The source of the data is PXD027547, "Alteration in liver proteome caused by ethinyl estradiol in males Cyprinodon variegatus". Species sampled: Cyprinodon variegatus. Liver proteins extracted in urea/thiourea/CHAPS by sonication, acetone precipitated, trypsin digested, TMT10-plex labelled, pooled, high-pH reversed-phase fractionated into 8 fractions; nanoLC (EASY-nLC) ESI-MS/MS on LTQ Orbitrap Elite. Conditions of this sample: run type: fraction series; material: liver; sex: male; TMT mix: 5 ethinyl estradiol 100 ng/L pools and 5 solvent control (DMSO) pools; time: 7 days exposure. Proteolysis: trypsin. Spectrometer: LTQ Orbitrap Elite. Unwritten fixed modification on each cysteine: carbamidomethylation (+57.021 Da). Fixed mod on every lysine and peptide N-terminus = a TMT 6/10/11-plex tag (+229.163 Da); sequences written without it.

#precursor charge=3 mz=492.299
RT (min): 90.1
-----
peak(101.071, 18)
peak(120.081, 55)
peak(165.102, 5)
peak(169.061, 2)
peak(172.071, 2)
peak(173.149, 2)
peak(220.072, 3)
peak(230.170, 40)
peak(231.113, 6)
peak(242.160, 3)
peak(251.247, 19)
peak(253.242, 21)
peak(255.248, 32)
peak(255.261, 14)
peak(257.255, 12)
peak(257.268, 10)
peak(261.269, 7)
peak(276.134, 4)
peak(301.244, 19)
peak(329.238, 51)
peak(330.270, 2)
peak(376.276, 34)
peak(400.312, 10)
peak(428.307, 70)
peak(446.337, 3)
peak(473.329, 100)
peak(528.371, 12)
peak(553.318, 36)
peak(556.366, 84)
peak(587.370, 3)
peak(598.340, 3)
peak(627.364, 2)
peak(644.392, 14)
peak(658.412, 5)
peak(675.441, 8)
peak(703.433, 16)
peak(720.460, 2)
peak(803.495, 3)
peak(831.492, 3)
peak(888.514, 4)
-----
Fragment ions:
- y1, 376.28
- y2, 473.33
- y3, 587.37
- y4, 644.39
- b1, 329.24
- b2, 428.31
- b3, 556.37
- b4, 703.43
- b5, 831.49
- b6, 888.51
- y4-NH3, 627.36
- a1, 301.24
- a2, 400.31
- a3, 528.37
- a4, 675.44
- a5, 803.50
- internal GN, 172.07
- internal QF, 276.13
- Imm-Q, 101.07
- Imm-F, 120.08
- tag ion, 230.17
Candidate sequences:
- VVQFQGNPK 0.99
Mods: only the fixed ones
Molecular formula: C62[13C]8H113N15[15N]2O17
Monoisotopic mass: 1473.8709 Da
Backbone bonds with an ion: 8 of 8
Protein: Legumain (A0A3Q2DJY0)
Species: Cyprinodon variegatus
Neutral mass: 1473.875 Da